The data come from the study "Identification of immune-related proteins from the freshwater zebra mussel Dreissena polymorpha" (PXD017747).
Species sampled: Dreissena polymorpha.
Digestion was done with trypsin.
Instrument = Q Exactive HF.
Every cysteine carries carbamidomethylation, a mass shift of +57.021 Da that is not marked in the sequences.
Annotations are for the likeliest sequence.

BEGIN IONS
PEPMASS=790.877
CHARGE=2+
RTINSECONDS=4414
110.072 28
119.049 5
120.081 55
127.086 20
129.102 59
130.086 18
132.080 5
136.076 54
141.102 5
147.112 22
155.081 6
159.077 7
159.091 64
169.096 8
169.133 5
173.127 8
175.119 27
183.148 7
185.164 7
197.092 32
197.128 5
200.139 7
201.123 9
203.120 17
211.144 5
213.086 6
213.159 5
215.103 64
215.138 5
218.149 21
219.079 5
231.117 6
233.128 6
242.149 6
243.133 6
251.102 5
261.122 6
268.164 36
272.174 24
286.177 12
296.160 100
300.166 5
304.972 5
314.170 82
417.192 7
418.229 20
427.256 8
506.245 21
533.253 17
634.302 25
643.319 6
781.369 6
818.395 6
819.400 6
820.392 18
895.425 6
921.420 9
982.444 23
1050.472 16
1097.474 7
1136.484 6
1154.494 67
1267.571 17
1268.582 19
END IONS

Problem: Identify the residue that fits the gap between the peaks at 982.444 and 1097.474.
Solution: The observed gap, 115.030, agrees with the residue mass of aspartate (D), 115.027.

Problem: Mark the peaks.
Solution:
y1 +K 147.112
y2 +A 218.149
y4 +AE 418.229
y5 +D 533.253
y6 +T 634.302
y7 +F 781.369
y9 +SN 982.444
y10 +D 1097.474
y11 +G 1154.494
y12 +L 1267.571
b2 +[+42.0106]-AT 215.103
b3 +V 314.170
b4 +L 427.256
y1-H2O 129.102
y1-NH3 130.086
y2-H2O 200.139
y2-NH3 201.123
y11-H2O 1136.484
b2-H2O 197.092
b3-H2O 296.160
a3 286.177
int. VL-CO 185.164
int. VL 213.159
immonium F 120.081
y12 M+1 1268.582

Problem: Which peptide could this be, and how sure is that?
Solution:
1. [+42.0106]-ATVLGDSNFTDAEAK [0.99]